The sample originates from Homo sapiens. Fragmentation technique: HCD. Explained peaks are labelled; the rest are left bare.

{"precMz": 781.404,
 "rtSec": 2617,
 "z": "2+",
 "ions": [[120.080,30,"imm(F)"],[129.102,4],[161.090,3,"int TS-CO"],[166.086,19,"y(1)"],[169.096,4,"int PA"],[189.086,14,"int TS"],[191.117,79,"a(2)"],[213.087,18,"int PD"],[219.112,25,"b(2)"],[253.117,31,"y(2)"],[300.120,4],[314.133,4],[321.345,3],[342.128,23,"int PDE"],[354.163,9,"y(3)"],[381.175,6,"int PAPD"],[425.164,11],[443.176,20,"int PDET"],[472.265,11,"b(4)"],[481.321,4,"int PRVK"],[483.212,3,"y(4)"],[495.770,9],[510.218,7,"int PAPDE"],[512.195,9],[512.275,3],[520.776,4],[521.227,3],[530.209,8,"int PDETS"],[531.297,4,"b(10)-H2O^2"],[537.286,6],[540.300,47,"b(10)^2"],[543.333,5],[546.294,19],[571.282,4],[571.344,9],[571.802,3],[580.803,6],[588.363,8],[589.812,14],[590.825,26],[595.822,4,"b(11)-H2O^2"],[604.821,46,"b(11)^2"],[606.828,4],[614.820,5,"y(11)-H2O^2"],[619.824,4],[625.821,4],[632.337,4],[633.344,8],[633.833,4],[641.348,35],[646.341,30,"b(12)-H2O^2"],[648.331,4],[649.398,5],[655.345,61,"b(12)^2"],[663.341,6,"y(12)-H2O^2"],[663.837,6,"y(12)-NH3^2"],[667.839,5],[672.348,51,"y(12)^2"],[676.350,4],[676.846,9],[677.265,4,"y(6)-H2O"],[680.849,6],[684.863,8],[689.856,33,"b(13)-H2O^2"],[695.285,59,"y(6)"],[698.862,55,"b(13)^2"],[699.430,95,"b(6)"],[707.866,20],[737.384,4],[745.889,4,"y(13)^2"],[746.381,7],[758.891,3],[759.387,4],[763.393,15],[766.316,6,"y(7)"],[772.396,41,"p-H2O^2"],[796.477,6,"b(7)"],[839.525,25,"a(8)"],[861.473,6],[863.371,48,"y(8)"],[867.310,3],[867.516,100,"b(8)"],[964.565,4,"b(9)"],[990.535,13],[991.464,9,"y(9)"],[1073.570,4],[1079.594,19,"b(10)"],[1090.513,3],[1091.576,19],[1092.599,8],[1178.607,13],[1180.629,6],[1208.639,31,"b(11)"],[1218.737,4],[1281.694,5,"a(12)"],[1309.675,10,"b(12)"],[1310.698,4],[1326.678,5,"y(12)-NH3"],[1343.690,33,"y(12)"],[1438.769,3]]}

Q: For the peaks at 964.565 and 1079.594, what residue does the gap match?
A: Spacing 115.029 -> aspartate (D), residue mass 115.027.

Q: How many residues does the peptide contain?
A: The peptide is 14 residues long.

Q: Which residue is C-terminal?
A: That is phenylalanine (F).

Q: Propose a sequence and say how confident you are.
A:
1. AFPRVKPAPDETSF	99%

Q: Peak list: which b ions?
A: b2, b4, b6, b7, b8, b9, b10, b11, b12 and b13.

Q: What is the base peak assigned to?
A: m/z 867.516: b(8), the first 8 residues (AFPRVKPA), charge 1+.